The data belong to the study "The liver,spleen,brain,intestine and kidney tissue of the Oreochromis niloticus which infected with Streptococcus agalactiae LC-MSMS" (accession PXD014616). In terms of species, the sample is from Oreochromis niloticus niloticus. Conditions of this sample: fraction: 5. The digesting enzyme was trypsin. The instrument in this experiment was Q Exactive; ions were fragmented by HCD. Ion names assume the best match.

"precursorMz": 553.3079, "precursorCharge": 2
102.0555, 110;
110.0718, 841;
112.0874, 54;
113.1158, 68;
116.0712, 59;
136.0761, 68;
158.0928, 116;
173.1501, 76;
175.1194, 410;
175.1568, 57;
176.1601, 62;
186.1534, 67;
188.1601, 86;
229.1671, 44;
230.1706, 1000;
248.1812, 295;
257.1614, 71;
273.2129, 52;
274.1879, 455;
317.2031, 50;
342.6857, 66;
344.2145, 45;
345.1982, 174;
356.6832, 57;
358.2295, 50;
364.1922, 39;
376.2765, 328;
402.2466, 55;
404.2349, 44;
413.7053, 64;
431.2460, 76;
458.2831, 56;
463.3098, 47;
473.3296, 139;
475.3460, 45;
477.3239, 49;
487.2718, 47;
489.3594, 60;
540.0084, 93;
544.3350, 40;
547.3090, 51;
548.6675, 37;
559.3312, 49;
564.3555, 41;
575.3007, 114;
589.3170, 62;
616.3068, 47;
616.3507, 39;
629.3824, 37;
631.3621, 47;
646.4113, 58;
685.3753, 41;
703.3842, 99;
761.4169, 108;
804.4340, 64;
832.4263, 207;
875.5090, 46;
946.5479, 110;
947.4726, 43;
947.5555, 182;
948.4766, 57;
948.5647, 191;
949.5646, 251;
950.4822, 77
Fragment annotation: 175.1194 = y1, 274.1879 = y2, 761.4169 = y7, 345.1982 = b1, 458.2831 = b2, 559.3312 = b3, 616.3507 = b4, 703.3842 = b5, 832.4263 = b6, 158.0928 = y1-17, 257.1614 = y2-17, 685.3753 = b5-18, 317.2031 = a1, 804.4340 = a6, 102.0555 = E immonium, 112.0874 = R-17 immonium, 230.1706 = cleaved tag
Peptide call: [+229.1629]-DITGSEVR
Probability: 99%
Modified residues: a TMT 6/10/11-plex tag on the N-terminus
Monoisotopic mass: 1104.5978 Da
Precursor error: +3.1 ppm
Bond coverage: 7 of 7
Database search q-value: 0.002
Observed mass: 1104.601 Da
Residues whose order the peaks leave open: none